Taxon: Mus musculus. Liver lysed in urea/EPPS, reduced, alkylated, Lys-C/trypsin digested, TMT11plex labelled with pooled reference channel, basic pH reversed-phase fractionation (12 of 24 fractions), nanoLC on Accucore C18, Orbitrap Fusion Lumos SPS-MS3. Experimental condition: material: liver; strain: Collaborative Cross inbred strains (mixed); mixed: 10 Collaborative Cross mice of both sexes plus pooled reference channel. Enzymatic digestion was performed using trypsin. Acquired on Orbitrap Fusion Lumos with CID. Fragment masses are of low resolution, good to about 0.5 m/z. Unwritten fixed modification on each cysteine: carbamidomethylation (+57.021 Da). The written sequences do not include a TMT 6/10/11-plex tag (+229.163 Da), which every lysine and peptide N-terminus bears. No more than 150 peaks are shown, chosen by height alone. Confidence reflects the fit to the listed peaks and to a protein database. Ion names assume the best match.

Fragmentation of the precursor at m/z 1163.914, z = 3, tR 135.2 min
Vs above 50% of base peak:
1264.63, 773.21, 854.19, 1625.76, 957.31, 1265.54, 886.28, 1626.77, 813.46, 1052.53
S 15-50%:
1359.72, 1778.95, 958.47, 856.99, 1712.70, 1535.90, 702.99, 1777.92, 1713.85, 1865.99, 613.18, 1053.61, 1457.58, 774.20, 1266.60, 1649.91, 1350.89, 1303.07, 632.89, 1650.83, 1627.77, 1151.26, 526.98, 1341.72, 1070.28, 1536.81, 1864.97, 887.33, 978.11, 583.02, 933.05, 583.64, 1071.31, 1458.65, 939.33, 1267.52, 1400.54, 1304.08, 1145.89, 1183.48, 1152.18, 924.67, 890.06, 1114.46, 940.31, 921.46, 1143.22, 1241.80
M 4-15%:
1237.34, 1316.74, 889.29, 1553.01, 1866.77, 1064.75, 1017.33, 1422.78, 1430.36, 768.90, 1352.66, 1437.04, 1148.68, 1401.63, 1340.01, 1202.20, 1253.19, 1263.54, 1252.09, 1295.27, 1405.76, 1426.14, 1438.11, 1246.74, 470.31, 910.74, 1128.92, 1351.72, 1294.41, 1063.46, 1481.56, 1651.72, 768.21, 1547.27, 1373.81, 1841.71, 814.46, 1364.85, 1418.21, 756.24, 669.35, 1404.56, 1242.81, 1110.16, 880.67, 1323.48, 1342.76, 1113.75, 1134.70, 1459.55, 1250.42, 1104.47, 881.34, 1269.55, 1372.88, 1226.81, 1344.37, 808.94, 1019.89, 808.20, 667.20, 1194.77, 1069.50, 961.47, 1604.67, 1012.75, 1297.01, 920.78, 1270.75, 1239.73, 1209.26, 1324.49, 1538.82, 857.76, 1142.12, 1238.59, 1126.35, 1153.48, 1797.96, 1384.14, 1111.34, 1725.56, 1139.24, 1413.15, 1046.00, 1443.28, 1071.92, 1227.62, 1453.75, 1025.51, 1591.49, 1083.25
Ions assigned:
1264.63 → b9
773.21 → y5
1625.76 → y14
957.31 → y7
1265.54 → b9 isotope
886.28 → y6
1626.77 → y14 isotope
813.46 → y14++
1052.53 → b7
1359.72 → b25++
1778.95 → b15 isotope
958.47 → y7 isotope
856.99 → y15++
1712.70 → y15
1535.90 → b12
1777.92 → b15
1713.85 → y15 isotope
613.18 → y4
1053.61 → b7 isotope
1457.58 → y12
774.20 → y5 isotope
1649.91 → b13
1650.83 → b13 isotope
1341.72 → y25++
1070.28 → y8 or y20++
1536.81 → b12 isotope
1864.97 → b16
887.33 → y6 isotope
978.11 → y18++
933.05 → b16++
1458.65 → y12 isotope
939.33 → y7-H2O or b6
1400.54 → y11
1183.48 → y9
1422.78 → b11
1401.63 → y11 isotope
756.24 → y5-NH3
1113.75 → y21++
920.78 → y17++
1046.00 → b19++
1025.51 → y19-H2O++
Plausible peptides:
  LYTSNMILVSAINGASPAGGCLLALCCDYR (99%)
Calculated monoisotopic mass: 3488.7127 Da | Explained intensity: 50% | Source protein: Enoyl-CoA delta isomerase 1, mitochondrial (Eci1, P42125) | Location: 122-151 | Species: Mus musculus | Observed mass: 3488.720 Da